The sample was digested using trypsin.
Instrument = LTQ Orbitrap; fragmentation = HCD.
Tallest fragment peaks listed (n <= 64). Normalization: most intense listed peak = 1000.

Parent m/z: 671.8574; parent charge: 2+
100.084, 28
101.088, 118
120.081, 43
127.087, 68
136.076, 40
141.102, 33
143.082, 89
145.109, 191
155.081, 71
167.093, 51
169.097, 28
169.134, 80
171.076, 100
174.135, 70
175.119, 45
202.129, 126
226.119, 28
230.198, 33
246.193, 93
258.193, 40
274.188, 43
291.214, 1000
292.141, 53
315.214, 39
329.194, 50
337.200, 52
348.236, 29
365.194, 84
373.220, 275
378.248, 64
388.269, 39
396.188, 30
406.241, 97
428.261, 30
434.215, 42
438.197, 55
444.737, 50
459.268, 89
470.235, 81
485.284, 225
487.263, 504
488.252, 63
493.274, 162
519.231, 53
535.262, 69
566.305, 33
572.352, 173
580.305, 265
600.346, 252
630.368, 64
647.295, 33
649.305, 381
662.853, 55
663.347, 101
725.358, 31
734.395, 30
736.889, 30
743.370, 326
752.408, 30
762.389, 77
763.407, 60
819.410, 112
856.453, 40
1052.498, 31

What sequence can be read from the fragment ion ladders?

The precursor, m/z 671.8574 with charge state 2+, has neutral mass 1341.700 Da.

y series, reading in from the C-terminus, initial value water plus a proton (19.018):
y1 291.214: +272.196 = K(+144.10)
y2 406.241: +115.027 = D
y3 493.274: +87.033 = S
y4 580.305: +87.031 = S
y5 743.370: +163.065 = Y
y6 856.453: +113.083 = L/I
Remaining mass between the last y ion and MH+: 486.25 = residues left unassigned

The b-ion series, read from the N-terminus, with a start of 1.007 (one proton):
b1 258.193: +257.186 = L/I with the terminal +144.10
b2 373.220: +115.027 = D
b3 487.263: +114.043 = N
b4 600.346: +113.083 = L/I
b5 763.407: +163.061 = Y
b? 1052.498: +289.091 = perhaps C(+57.02) + E (order unknown)
The whole peptide (MH+ - H2O) lies 272.20 above the last b ion, matching K(+144.10)

The spectrum is assigned to (itraq4)-LDNIYSSDK(itraq4), calculated mass 1341.702 Da. The steps do not tell L from I, so the letters chosen there are not shown by the ladders.

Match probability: 99%
Interpreted peaks:
291.214  y1
487.263  b3
743.370  y5
373.220  b2
580.305  y4
600.346  b4
145.109  whole tag
572.352  a4
493.274  y3
663.347  precursor-NH3++
406.241  y2
459.268  a3
470.235  b3-NH3
763.407  b5
662.853  precursor-H2O++
274.188  y1-NH3
258.193  b1
856.453  y6
136.076  imm. Y
230.198  a1
1052.498  b8
725.358  y5-H2O